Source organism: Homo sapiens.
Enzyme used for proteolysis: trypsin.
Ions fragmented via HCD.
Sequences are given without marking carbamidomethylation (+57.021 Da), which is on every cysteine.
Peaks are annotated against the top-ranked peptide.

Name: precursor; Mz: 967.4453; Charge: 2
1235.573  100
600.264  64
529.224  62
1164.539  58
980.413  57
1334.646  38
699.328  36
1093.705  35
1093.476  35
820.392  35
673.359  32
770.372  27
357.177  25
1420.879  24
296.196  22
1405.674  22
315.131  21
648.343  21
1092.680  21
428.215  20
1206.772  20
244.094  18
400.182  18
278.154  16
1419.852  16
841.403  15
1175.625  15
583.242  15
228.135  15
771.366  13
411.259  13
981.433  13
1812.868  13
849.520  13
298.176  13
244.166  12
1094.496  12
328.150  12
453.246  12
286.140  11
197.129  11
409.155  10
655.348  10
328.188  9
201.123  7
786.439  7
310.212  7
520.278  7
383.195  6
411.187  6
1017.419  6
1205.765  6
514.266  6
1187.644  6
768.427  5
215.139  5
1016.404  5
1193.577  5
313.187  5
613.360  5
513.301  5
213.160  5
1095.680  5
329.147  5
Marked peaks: y(2)+ = 278.154, y(4)+ = 520.278, y(5)+ = 648.343, y(7)+ = 820.392, y(8)+ = 980.413, y(10)+ = 1164.539, y(11)+ = 1235.573, y(12)+ = 1334.646, y(13)+ = 1405.674, b(2)+ = 286.140, b(3)+ = 400.182, b(4)+ = 529.224, b(5)+ = 600.264, b(6)+ = 699.328, b(7)+ = 770.372, b(8)+ = 841.403, b(5)-NH3+ = 583.242, LN internal = 228.135, NE internal = 244.094, AVAA internal = 313.187, NEA internal = 315.131, LNE internal = 357.177, LNEA internal = 428.215
Possible identities:
#1 (+43.01)-ELNEAVAALCGDQEIMK | 0.90
PTMs: carbamylation on the N-terminus
Theoretical neutral mass: 1932.8921 Da
Bonds covered: 12 of 16
Measured neutral mass: 1932.876 Da
Stretches of unproven order: E1-L2, G11-D12, E14-I15, M16-K17